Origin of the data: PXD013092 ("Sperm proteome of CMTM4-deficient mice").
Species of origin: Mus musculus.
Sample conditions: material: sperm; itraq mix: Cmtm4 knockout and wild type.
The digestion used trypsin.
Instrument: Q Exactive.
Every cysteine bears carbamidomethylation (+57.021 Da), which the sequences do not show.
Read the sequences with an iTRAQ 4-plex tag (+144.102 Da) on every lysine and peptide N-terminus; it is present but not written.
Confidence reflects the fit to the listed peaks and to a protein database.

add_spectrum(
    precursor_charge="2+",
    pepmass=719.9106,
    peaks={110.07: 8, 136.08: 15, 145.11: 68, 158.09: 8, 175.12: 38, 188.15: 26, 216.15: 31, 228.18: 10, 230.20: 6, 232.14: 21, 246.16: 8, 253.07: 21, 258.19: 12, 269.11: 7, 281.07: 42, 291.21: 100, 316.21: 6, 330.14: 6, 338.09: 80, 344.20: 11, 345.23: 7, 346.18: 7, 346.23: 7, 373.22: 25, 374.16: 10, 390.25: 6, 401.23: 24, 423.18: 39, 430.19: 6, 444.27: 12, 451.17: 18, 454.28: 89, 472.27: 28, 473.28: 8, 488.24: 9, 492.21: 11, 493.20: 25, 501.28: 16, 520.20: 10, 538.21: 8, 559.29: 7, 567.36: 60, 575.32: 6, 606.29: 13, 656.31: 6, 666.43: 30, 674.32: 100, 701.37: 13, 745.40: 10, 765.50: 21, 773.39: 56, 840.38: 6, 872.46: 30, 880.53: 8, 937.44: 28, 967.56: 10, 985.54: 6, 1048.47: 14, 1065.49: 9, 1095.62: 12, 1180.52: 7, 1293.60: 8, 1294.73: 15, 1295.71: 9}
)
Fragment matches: 291.21 is y1 +K; 454.28 is y2 +Y; 567.36 is y3 +L; 666.43 is y4 +V; 765.50 is y5 +V; 880.53 is y6 +D; 967.56 is y7 +S; 1095.62 is y9 +GA; 216.15 is b1 +A; 344.20 is b2 +Q; 401.23 is b3 +G; 472.27 is b4 +A; 559.29 is b5 +S; 674.32 is b6 +D; 773.39 is b7 +V; 872.46 is b8 +V; 985.54 is b9 +L; 656.31 is b6-H2O; 188.15 is a1; 316.21 is a2; 444.27 is a4; 745.40 is a7; 136.08 is immonium Y; 145.11 is cleaved tag
Peptide candidates: {"AQGASDVVLYK": 0.99}
Mods: only the fixed ones
Molecular formula: C59[13C]6H107N15[15N]2O19
Mass error: -0.3 ppm
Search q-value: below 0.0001
Source protein: Phenylalanine--tRNA ligase beta subunit (Farsb, Q9WUA2)
Observed mass: 1437.807 Da
Order not shown by the fragments: none